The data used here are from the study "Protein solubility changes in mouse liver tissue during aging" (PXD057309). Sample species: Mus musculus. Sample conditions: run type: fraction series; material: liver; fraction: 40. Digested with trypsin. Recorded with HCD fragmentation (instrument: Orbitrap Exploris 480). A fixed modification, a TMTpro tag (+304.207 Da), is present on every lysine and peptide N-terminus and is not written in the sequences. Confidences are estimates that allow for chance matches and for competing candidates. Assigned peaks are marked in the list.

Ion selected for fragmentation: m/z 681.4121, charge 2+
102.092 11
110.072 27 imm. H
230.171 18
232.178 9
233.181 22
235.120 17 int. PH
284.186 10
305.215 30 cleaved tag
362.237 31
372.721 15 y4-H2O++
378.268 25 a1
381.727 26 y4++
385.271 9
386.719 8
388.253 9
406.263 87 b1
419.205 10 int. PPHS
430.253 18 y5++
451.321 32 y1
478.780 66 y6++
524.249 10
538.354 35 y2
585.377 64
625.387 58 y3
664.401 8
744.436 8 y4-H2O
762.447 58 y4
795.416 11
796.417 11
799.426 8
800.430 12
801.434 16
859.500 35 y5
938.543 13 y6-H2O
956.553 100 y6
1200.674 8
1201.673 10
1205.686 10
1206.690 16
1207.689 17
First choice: TPPHSSK (firm)
Mods: only the fixed ones
Formula: C48[13C]14H102N12[15N]4O17
Calculated monoisotopic mass: 1360.7960 Da
Precursor error: +10.0 ppm
Explained intensity: 67%
Organism: Mus musculus
Neutral mass: 1360.810 Da
Order taken from the database: none